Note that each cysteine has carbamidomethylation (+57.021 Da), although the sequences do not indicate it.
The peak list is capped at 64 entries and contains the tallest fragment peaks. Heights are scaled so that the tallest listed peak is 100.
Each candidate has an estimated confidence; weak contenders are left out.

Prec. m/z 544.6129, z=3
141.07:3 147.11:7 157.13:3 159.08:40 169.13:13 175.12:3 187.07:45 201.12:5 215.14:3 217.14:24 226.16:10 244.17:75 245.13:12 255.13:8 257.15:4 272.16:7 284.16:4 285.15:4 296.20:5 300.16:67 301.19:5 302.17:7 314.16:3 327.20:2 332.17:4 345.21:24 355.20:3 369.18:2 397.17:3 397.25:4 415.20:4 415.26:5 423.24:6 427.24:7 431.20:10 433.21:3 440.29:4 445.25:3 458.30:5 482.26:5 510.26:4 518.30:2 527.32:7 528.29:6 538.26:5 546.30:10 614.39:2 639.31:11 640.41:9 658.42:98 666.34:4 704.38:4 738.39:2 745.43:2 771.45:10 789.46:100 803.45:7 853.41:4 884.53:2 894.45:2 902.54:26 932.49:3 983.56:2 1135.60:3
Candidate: VCHLVGIN[Deamidated]VTDFTR 90%
Modified residues: deamidation on N8
Calculated monoisotopic mass: 1630.8137 Da
Matched intensity: 5%
Cleavages seen: 8 of 13
Peak annotations: y1 175.12, b3 397.17, y3 423.24, y4 538.26, y5 639.31, b6 666.34, y6 738.39, y7 853.41, b8 894.45

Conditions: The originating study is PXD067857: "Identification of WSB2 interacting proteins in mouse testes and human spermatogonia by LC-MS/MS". Species in the dataset: Homo sapiens and Mus musculus. Experimental condition: material: testis lysate; treatment: anti-WSB2 pull-down. The protease here was trypsin. The instrument in this experiment was Orbitrap Fusion Lumos. Note that fragments of known charge are reported as if singly charged.